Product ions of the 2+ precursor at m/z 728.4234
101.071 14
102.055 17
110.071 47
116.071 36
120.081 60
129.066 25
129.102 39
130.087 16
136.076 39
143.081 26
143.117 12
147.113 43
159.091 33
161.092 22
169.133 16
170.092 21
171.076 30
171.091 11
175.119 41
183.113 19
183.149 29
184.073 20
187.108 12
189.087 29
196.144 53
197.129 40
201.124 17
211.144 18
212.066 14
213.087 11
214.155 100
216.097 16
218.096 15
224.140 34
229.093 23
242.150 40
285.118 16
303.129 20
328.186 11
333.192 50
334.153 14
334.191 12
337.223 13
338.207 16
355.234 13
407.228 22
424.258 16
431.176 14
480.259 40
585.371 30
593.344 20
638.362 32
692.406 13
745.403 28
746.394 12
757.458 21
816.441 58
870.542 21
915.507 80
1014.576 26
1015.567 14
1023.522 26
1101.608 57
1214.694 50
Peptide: QILSVVAC[Carbamidomethyl]PLLSR
Confidence: 0.99
Competing matches: -
Monoisotopic mass: 1454.8279 Da | Precursor error: +3.0 ppm | Explained intensity: 35% | Protein: 3'(2'),5'-bisphosphate nucleotidase (NCU05342, Q1K8M2) | Residues: 179-191 | Measured neutral mass: 1454.832 Da
Labelled peaks: 175.119 [y1]; 585.371 [y5]; 745.403 [y6]; 816.441 [y7]; 915.507 [y8]; 1014.576 [y9]; 1101.608 [y10]; 1214.694 [y11]; 242.150 [b2]; 355.234 [b3]; 224.140 [b2-H2O]; 337.223 [b3-H2O]; 338.207 [b3-NH3]; 424.258 [b4-H2O]; 101.071 [a1]; 214.155 [a2]

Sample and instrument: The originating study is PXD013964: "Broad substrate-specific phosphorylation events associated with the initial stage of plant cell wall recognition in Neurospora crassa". Biological source: Neurospora crassa. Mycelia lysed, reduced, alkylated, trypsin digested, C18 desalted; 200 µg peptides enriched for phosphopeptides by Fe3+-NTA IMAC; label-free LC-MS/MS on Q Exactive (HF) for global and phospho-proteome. The protease used was trypsin.